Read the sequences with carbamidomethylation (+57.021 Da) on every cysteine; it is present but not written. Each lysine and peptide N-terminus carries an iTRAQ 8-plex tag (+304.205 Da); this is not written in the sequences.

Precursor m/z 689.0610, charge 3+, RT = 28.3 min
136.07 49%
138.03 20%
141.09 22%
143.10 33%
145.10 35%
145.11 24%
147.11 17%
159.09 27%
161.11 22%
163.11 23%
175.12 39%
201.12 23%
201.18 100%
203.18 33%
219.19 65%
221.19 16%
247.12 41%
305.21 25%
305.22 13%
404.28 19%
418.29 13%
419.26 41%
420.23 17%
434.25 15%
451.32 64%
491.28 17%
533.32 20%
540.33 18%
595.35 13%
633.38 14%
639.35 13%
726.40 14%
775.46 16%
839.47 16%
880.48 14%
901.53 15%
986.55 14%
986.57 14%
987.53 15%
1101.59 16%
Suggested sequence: NKIDFLSLSYTR
Estimated confidence: 90%
Other contenders: nothing close
Elemental formula: C80[13C]14H153N23[15N]2O26
Cleavages seen: 5 of 11
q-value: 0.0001
Labelled peaks: 136.07 imm Y; 175.12 y1+; 419.26 b1+; 420.23 y7++; 540.33 b4++; 639.35 y5+; 839.47 y7+; 986.55 y8+

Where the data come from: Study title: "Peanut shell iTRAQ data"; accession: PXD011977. Sample: Arachis hypogaea. Sample conditions: run type: fraction series; material: shell; extract: high-pH reversed-phase peptide fraction; itraq channels: mixed treatment conditions. Protein cleavage by trypsin. Acquisition instrument: TripleTOF 5600.